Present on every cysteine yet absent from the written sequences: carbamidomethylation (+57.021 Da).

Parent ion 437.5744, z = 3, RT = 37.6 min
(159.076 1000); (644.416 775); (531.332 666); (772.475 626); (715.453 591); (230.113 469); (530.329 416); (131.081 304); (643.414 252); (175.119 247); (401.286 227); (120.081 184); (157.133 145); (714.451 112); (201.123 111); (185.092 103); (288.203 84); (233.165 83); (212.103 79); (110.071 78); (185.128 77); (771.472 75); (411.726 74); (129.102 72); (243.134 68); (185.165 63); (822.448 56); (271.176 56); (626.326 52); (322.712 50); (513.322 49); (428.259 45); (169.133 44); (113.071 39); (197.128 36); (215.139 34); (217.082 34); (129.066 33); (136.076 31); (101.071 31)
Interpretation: FIDIPVVDHQK
Estimated probability: 60%
Neutral mass: 1309.701 Da
Peak labels: 101.071 [imm Q], 110.071 [imm H], 120.081 [imm F], 129.102 [y1-H2O], 233.165 [a2], 411.726 [y7(2+)], 626.326 [y5], 822.448 [y7]
Probably co-isolated: TGALELLR (2+, m/z 436.76): 159.076 [b2], 175.119 [y1], 230.113 [b3], 288.203 [y2], 401.286 [y3], 530.329 [y4], 643.414 [y5], 714.451 [y6], 771.472 [y7]

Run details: Proteins were subjected to digestion with trypsin. The data come from Q Exactive HF-X.